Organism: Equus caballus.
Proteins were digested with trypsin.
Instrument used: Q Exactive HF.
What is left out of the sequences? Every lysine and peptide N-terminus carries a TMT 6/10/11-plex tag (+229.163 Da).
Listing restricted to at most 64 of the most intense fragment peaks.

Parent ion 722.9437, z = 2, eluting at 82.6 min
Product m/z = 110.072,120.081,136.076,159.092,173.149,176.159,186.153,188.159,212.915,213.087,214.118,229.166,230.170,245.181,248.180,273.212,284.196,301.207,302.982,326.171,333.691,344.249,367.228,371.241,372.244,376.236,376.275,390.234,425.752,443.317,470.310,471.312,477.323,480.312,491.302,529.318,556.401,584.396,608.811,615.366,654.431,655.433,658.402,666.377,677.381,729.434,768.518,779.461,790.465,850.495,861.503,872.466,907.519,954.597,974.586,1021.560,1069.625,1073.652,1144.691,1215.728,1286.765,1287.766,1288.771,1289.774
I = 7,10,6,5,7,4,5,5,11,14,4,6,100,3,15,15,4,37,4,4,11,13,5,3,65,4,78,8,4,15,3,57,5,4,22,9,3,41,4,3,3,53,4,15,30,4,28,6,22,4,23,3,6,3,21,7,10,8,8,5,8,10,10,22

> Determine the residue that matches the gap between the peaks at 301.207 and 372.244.
A difference of 71.037 is observed; it matches alanine (A), residue mass 71.037.

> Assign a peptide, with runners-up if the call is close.
AAVLALWDK (high, 99%)

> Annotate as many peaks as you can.
159.092 is imm(W), 230.170 is whole tag, 273.212 is a1, 284.196 is internal AVL, 301.207 is b1, 344.249 is a2, 372.244 is b2, 376.275 is y1, 443.317 is a3, 471.312 is b3, 491.302 is y2, 556.401 is a4, 584.396 is b4, 655.433 is b5, 677.381 is y3, 768.518 is b6, 790.465 is y4, 861.503 is y5, 954.597 is b7, 974.586 is y6, 1069.625 is b8, 1073.652 is y7, 1144.691 is y8

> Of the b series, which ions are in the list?
b1, b2, b3, b4, b5, b6, b7 and b8.

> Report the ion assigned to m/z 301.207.
Peak m/z 301.207 -> b1: the first residue (A), charge 1+.

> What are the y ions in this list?
y1, y2, y3, y4, y5, y6, y7 and y8.